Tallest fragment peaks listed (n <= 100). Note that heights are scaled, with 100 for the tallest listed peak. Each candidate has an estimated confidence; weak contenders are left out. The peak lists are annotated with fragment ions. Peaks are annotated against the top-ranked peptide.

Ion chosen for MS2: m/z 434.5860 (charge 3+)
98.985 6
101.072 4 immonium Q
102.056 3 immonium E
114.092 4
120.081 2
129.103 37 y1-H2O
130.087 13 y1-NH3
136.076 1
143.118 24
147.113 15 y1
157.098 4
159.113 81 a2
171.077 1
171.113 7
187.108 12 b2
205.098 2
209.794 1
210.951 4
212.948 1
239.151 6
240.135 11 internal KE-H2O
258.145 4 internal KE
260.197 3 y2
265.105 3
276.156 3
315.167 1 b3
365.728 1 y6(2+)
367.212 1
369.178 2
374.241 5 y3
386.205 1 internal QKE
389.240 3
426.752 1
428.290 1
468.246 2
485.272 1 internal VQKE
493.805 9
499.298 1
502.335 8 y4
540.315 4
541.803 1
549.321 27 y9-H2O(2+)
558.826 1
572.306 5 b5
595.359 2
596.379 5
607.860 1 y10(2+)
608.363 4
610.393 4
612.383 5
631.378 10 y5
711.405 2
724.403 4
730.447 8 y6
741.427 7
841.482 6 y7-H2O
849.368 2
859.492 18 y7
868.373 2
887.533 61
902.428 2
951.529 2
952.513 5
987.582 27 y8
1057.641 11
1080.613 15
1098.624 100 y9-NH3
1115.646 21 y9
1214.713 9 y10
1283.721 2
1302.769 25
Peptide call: SVQKEVEKNLK
Posterior probability: 99%
Could also be: none in contention
PTMs: none
Formula: C56H100N16O19
Precursor mass error: +0.8 ppm
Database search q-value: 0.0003
Protein's organism: Homo sapiens
Neutral mass: 1300.736 Da

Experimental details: The sample was prepared from Homo sapiens. Sample details: material: lung tumor tissue; clinical group: non-small cell lung carcinoma; extract: MHC class I immunoprecipitation (W6/32), eluted peptides. Take into account that no protease digestion was applied to these peptides. Instrument used: orbitrap.